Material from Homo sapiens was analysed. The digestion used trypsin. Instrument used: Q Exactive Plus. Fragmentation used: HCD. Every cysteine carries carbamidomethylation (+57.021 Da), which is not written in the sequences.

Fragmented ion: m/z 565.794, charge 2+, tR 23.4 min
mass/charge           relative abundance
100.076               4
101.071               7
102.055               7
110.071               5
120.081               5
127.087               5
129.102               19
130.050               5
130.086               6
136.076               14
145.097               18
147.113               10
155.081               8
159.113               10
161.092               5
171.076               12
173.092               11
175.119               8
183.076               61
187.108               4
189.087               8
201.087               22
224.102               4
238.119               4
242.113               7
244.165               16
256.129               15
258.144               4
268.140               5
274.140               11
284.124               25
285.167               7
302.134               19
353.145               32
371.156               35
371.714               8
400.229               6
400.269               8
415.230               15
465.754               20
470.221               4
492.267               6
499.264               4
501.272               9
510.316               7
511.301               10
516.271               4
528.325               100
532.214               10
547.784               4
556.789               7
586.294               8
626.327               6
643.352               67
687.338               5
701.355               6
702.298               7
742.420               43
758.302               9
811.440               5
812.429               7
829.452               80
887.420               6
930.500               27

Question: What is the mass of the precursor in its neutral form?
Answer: 1129.573 Da, where the mass equals 2 times (m/z − 1.00728).

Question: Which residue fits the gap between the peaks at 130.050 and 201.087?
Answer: Taking the difference yields 71.037, in agreement with alanine (A), residue mass 71.037.

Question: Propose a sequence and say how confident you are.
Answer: (ac)-SATSVDQRPK (99%)

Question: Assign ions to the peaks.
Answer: imm(Q) (101.071), a1 (102.055), y1-18 (129.102), b1 (130.050), y1-17 (130.086), y1 (147.113), internal SV-28 (159.113), internal TS-28 (161.092), internal TS-18 (171.076), a2 (173.092), b2-18 (183.076), internal SV (187.108), internal TS (189.087), b2 (201.087), y2 (244.165), a3 (274.140), b3-18 (284.124), internal QR (285.167), b3 (302.134), b4-18 (371.156), y6^2+ (371.714), y3 (400.269), y7^2+ (415.230), y8^2+ (465.754), b5-18 (470.221), y9-18^2+ (492.267), internal VDQR (499.264), y9^2+ (501.272), y4-18 (510.316), y4-17 (511.301), y4 (528.325), precursor-18^2+ (556.789), y5-17 (626.327), y5 (643.352), y6 (742.420), y7-18 (811.440), y7-17 (812.429), y7 (829.452), b8 (887.420), y8 (930.500)

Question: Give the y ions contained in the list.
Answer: y1, y2, y3, y4, y5, y6, y7, y8 and y9.

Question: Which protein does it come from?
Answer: YTH domain-containing family protein 3 (YTHDF3, Q7Z739), residues 2 to 11.

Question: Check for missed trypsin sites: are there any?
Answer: It has none.

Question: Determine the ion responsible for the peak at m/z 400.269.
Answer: The peak at m/z 400.269 is assigned to y3, which represents the last 3 residues (RPK), charge 1+.